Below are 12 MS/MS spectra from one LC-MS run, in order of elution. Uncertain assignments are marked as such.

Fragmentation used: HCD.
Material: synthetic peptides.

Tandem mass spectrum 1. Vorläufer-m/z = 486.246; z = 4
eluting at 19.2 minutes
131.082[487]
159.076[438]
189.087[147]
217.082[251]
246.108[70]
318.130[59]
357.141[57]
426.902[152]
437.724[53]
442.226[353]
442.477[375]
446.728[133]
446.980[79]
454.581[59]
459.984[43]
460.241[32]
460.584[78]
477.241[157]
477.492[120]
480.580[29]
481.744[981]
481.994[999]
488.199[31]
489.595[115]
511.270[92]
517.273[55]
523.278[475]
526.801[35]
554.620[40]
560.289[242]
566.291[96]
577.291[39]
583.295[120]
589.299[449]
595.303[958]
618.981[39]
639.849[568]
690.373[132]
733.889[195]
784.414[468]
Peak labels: 526.801 = y10(2+), 639.849 = y12(2+) +PE, 426.902 = y12(3+), 690.373 = y13(2+) +T, 460.584 = y13(3+), 733.889 = y14(2+) +S, 489.595 = y14(3+), 784.414 = y15(2+) +T, 523.278 = y15(3+), 566.291 = y16(3+) +E, 595.303 = y17(3+) +S, 446.728 = y17(4+), 618.981 = y18(3+) +A, 159.076 = b2 +SA, 246.108 = b3 +S, 357.141 = b4-H2O, 131.082 = a2, 481.744 = precursor-H2O(4+), 481.994 = precursor-NH3(4+), 189.087 = internal TS, 217.082 = internal SE, 318.130 = internal SET, 446.980 = y17(4+) M+1
Sequences that fit:
1. SASETSTPEHQGGGLLRSK | probable, 90%
Matched intensity: 75% | Residues the ladder does not order: P8-E9, H10-K19

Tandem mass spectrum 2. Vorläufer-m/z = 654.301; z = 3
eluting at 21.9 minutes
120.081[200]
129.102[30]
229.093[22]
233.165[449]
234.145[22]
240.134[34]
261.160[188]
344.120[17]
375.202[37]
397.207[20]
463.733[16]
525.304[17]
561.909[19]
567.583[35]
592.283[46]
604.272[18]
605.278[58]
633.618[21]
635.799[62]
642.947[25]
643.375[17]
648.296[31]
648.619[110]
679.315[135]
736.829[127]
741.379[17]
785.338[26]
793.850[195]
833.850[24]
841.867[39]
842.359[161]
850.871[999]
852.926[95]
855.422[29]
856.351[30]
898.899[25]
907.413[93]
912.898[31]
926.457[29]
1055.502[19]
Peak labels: 234.145 = y2 +SK, 397.207 = y3 +Y, 525.304 = y4 +K, 741.379 = y6 +SE, 855.422 = y7 +N, 926.457 = y8 +A, 463.733 = y8(2+), 1055.502 = y9 +E, 592.283 = y11(2+) +GA, 635.799 = y12(2+) +S, 679.315 = y13(2+) +S, 736.829 = y14(2+) +D, 793.850 = y15(2+) +N, 850.871 = y16(2+) +N, 567.583 = y16(3+), 907.413 = y17(2+) +L, 605.278 = y17(3+), 261.160 = b2 +FL, 375.202 = b3 +N, 604.272 = b5 +ND, 129.102 = y1-H2O, 785.338 = y15-NH3(2+), 841.867 = y16-H2O(2+), 842.359 = y16-NH3(2+), 233.165 = a2, 648.296 = precursor-H2O(3+), 648.619 = precursor-NH3(3+), 229.093 = internal NN, 344.120 = internal NND, 120.081 = Imm-F
Sequences that fit:
1. FLNNDSSGAEANSEKYSK | secure, 99%
Matched intensity: 91% | Residues the ladder does not order: G8-A9, S13-E14, S17-K18

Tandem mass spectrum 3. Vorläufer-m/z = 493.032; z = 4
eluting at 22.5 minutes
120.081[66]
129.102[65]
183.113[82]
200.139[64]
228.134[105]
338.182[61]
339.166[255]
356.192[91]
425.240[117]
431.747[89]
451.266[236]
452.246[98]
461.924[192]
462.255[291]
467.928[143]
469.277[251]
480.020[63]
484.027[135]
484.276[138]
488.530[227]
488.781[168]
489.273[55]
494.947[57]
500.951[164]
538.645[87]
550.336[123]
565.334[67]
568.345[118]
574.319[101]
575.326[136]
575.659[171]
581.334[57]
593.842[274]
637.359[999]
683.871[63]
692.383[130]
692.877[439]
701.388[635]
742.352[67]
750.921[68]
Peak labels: 574.319 = y6, 565.334 = y11(2+), 593.842 = y12(2+) +G, 637.359 = y13(2+) +S, 425.240 = y13(3+), 701.388 = y14(2+) +Q, 467.928 = y14(3+), 750.921 = y15(2+) +V, 500.951 = y15(3+), 538.645 = y16(3+) +L, 581.334 = y17(3+) +Q, 228.134 = b2 +QV, 356.192 = b3 +Q, 469.277 = b4 +L, 568.345 = b5 +V, 129.102 = y1-H2O, 692.383 = y14-H2O(2+), 692.877 = y14-NH3(2+), 338.182 = b3-H2O, 339.166 = b3-NH3, 451.266 = b4-H2O, 452.246 = b4-NH3, 550.336 = b5-H2O, 200.139 = a2, 488.530 = precursor-H2O(4+), 488.781 = precursor-H2O(4+) M+1
Sequences that fit:
1. QVQLVQSGAEVKKPGSSVK | secure, 99%
Matched intensity: 76% | Residues the ladder does not order: Q1-V2, A9-K13, P14-K19

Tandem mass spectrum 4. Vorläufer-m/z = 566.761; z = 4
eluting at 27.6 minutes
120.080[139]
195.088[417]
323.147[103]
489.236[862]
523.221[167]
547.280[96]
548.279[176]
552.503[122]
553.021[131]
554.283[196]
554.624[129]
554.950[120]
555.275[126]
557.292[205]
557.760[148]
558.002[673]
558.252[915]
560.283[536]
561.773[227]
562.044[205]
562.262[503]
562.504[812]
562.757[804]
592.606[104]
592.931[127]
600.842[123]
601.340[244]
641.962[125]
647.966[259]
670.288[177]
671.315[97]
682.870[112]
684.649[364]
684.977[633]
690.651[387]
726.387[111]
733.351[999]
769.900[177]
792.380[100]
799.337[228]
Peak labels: 489.236 = y4, 733.351 = y12(2+), 647.966 = y16(3+), 690.651 = y17(3+) +Q, 552.503 = y18(4+) +H, 195.088 = b2 +GH, 323.147 = b3 +Q, 523.221 = b5 +EA, 670.288 = b6 +F, 799.337 = b7 +E, 592.606 = b15(3+), 562.262 = precursor-H2O(4+), 562.504 = precursor-NH3(4+), 120.080 = Imm-F, 562.757 = precursor-NH3(4+) M+1
Sequences that fit:
1. GHQEAFEPAERAWEHNAER | probable, 90%
Matched intensity: 50% | Residues the ladder does not order: E4-A5, P8-H15, N16-R19

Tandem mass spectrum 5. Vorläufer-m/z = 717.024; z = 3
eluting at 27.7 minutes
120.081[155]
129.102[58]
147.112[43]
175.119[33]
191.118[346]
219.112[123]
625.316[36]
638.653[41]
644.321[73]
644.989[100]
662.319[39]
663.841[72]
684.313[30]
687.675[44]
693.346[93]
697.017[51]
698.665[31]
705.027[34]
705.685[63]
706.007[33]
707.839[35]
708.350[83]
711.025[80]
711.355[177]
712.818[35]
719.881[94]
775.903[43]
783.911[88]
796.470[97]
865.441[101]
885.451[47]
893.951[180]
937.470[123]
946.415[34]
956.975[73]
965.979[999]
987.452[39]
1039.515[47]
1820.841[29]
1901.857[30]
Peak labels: 147.112 = y1 +K, 719.881 = y12(2+), 783.911 = y13(2+) +Q, 865.441 = y14(2+) +Y, 893.951 = y15(2+) +G, 625.316 = y16(3+) +S, 965.979 = y17(2+) +G, 644.321 = y17(3+), 1039.515 = y18(2+) +F, 693.346 = y18(3+), 219.112 = b2 +AF, 129.102 = y1-H2O, 956.975 = y17-H2O(2+), 191.118 = a2, 711.025 = precursor-H2O(3+), 711.355 = precursor-NH3(3+), 120.081 = Imm-F
Sequences that fit:
1. AFGSGYQLSVHQRFHTGEK | probable, 90%
Matched intensity: 70% | Residues the ladder does not order: L8-E18

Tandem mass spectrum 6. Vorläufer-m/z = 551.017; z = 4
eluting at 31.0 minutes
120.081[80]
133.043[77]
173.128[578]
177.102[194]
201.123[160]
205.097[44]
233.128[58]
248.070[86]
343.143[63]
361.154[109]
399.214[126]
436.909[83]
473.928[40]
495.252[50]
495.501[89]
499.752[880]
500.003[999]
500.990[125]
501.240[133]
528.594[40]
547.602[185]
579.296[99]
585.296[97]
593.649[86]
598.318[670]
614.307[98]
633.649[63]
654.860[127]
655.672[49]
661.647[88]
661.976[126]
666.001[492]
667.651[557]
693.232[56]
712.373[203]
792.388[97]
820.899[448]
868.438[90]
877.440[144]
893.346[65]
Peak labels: 598.318 = y10(2+), 399.214 = y10(3+), 654.860 = y11(2+) +L, 436.909 = y11(3+), 712.373 = y12(2+) +D, 792.388 = y13(2+) +C[+57.0215], 528.594 = y13(3+), 820.899 = y14(2+) +G, 547.602 = y14(3+), 877.440 = y15(2+) +L, 585.296 = y15(3+), 614.307 = y16(3+) +S, 667.651 = y17(3+) +C[+57.0215], 500.990 = y17(4+), 201.123 = b2 +SI, 361.154 = b3 +C[+57.0215], 893.346 = b8, 868.438 = y15-H2O(2+), 343.143 = b3-H2O, 173.128 = a2, 248.070 = internal C[+57.0215]S, 133.043 = Imm-C(cam), 501.240 = y17(4+) M+1
Sequences that fit:
1. SIC[+57.0215]SLGC[+57.0215]DLPQTHSLSNRR | probable, 90%
Matched intensity: 56% | Residues the ladder does not order: S1-I2, P10-R19

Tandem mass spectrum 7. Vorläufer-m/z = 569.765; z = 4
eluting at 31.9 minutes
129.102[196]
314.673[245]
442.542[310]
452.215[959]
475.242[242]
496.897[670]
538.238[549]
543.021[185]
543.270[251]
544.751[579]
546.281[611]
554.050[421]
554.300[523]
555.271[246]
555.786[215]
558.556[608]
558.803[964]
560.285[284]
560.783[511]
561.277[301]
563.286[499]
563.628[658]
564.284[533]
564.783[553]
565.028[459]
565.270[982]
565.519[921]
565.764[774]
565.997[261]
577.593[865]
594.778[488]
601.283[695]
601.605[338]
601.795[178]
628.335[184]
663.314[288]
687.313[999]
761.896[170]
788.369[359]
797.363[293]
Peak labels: 475.242 = y3 +WNR, 546.281 = y4 +A, 452.215 = y7(2+) +YGH, 538.238 = y9(2+) +GD, 594.778 = y10(2+) +L, 663.314 = y11(2+) +H, 442.542 = y11(3+), 496.897 = y12(3+) +Y, 788.369 = b7, 544.751 = b9(2+) +YH, 601.283 = b10(2+) +L, 687.313 = b12(2+) +GD, 797.363 = b14(2+) +YG, 577.593 = b15(3+) +H, 565.270 = precursor-H2O(4+), 565.519 = precursor-NH3(4+), 565.764 = precursor-NH3(4+) M+1
Sequences that fit:
1. GTRC[+57.0215]LAEYHLGDYGHAWNR | probable, 90%
Matched intensity: 55% | Residues the ladder does not order: G1-E7, G11-D12, Y13-G14, W17-R19

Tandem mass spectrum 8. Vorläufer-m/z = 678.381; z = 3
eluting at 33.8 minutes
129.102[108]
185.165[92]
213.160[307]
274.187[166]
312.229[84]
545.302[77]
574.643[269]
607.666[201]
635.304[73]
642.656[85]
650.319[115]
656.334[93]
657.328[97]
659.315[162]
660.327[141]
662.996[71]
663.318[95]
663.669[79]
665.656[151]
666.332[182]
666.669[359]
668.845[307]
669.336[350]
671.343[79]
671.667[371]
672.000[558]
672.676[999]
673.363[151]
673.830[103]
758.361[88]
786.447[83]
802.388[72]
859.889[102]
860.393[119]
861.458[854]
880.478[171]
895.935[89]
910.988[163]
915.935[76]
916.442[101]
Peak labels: 274.187 = y2 +VR, 545.302 = y5 +VGD, 673.363 = y6 +Q, 786.447 = y7 +L, 861.458 = y16(2+), 574.643 = y16(3+), 910.988 = y17(2+) +V, 607.666 = y17(3+), 213.160 = b2 +VL, 312.229 = b3 +V, 880.478 = b17(2+), 656.334 = y6-NH3, 185.165 = a2
Sequences that fit:
1. VLVPC[+57.0215]HVKGSVALQVGDVR | probable, 90%
Matched intensity: 35% | Residues the ladder does not order: V1-L2, P4-A12, V15-D17, V18-R19

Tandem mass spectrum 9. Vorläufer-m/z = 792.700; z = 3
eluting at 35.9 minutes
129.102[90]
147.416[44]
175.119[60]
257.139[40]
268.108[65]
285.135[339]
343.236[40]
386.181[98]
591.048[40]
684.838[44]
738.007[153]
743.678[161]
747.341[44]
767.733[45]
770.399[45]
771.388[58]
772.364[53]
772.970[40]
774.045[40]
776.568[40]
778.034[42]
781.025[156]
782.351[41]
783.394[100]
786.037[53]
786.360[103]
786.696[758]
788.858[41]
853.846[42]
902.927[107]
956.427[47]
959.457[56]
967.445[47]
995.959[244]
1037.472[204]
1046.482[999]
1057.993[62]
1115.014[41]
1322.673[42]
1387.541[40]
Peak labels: 175.119 = y1 +R, 782.351 = y12(2+), 902.927 = y14(2+) +QL, 967.445 = y15(2+) +E, 995.959 = y16(2+) +G, 1046.482 = y17(2+) +T, 1115.014 = y18(2+) +H, 743.678 = y18(3+), 285.135 = b2 +FH, 386.181 = b3 +T, 1037.472 = y17-H2O(2+), 257.139 = a2, 786.696 = precursor-H2O(3+)
Sequences that fit:
1. FHTGEQLYTC[+57.0215]LEC[+57.0215]GRTFTR | probable, 90%
Matched intensity: 66% | Residues the ladder does not order: Q6-L7, Y8-T18

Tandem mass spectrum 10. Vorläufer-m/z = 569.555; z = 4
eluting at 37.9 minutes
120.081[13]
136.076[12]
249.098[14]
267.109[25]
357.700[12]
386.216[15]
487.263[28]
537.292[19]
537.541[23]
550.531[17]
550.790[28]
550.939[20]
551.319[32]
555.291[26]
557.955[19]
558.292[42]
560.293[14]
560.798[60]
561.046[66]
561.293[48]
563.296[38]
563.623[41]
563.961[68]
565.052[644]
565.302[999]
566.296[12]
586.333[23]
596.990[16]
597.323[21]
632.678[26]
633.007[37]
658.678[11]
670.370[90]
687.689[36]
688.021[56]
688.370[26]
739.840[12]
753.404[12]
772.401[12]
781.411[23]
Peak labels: 386.216 = y3 +PNR, 487.263 = y4 +T, 586.333 = y5 +V, 357.700 = y6(2+) +Q, 551.319 = y14(3+), 632.678 = y16(3+) +ED, 670.370 = y17(3+) +L, 537.292 = y18(4+) +H, 267.109 = b2 +EH, 781.411 = b13(2+), 563.961 = b14(3+) +Q, 596.990 = b15(3+) +V, 249.098 = b2-H2O, 772.401 = b13-H2O(2+), 565.052 = precursor-H2O(4+), 565.302 = precursor-NH3(4+), 136.076 = Imm-Y, 537.541 = y18(4+) M+1, 597.323 = b15(3+) M+1, 633.007 = y16(3+) M+1
Sequences that fit:
1. EHLEDIYVGRVLHQVTPNR | probable, 90%
Matched intensity: 78% | Residues the ladder does not order: E4-D5, I6-H13, P17-R19

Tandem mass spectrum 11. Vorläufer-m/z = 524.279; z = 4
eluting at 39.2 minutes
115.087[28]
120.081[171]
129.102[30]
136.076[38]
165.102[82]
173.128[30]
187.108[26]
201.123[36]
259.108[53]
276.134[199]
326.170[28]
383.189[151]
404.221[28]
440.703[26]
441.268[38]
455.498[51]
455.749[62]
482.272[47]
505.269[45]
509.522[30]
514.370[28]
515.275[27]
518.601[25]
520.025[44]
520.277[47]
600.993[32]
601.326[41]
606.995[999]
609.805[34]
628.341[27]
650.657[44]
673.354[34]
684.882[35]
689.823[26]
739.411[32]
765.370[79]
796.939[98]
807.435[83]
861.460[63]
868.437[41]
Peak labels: 739.411 = y7, 796.939 = y15(2+), 861.460 = y16(2+) +E, 606.995 = y17(3+) +P, 455.498 = y17(4+), 276.134 = b2 +FQ, 129.102 = y1-H2O, 201.123 = y2-NH3, 259.108 = b2-NH3, 520.025 = precursor-NH3(4+), 120.081 = Imm-F, 455.749 = y17(4+) M+1, 520.277 = precursor-NH3(4+) M+1
Sequences that fit:
1. FQPEGDLERLVAPSHSLAK | uncertain, 60%

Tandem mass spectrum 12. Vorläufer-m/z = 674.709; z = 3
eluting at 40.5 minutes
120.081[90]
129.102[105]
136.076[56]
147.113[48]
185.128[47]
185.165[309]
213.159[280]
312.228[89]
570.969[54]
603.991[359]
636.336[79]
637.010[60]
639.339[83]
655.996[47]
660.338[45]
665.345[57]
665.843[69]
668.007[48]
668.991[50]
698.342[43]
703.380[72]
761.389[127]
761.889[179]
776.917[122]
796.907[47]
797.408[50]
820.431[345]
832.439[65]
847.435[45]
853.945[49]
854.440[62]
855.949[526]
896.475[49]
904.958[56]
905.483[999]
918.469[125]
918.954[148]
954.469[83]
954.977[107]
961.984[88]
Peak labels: 147.113 = y1 +K, 703.380 = y13(2+), 776.917 = y14(2+) +F, 820.431 = y15(2+) +S, 855.949 = y16(2+) +A, 570.969 = y16(3+), 905.483 = y17(2+) +V, 603.991 = y17(3+), 637.010 = y18(3+) +V, 213.159 = b2 +LV, 312.228 = b3 +V, 129.102 = y1-H2O, 847.435 = y16-NH3(2+), 896.475 = y17-H2O(2+), 185.165 = a2, 120.081 = Imm-F
Sequences that fit:
1. LVVASFNIHGGRDAPDLLK | probable, 90%
Matched intensity: 66% | Residues the ladder does not order: N7-L18